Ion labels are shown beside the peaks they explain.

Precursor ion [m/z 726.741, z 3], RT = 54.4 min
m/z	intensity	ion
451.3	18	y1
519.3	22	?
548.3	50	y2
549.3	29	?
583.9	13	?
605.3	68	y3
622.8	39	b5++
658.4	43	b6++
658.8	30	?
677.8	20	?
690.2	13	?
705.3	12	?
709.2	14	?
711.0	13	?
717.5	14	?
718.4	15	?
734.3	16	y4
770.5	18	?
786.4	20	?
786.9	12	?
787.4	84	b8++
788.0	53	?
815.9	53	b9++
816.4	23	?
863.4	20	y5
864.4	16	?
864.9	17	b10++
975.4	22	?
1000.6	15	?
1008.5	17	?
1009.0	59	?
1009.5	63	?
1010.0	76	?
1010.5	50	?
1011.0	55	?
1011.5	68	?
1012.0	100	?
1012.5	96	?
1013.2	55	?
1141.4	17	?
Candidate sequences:
1) (tmtpro)-K(tmtpro)EAC(cam)FAEEGPK(tmtpro): secure, 99%
Modifications: a TMTpro tag on the N-terminus, a TMTpro tag on K1, carbamidomethylation on C4 and a TMTpro tag on K11; Formula: C78[13C]21H159N17[15N]6O28S; Explained intensity: 28%; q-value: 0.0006; Observed mass: 2177.201 Da

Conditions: Sample: Macaca mulatta. Experimental condition: run type: fraction series; material: seminal fluid; mixed conditions: pre-THC, moderate THC, heavy THC and post-discontinuation samples plus pooled reference. Enzyme used for proteolysis: trypsin. Instrument = Orbitrap Fusion. Fragment tolerance: 0.5 m/z.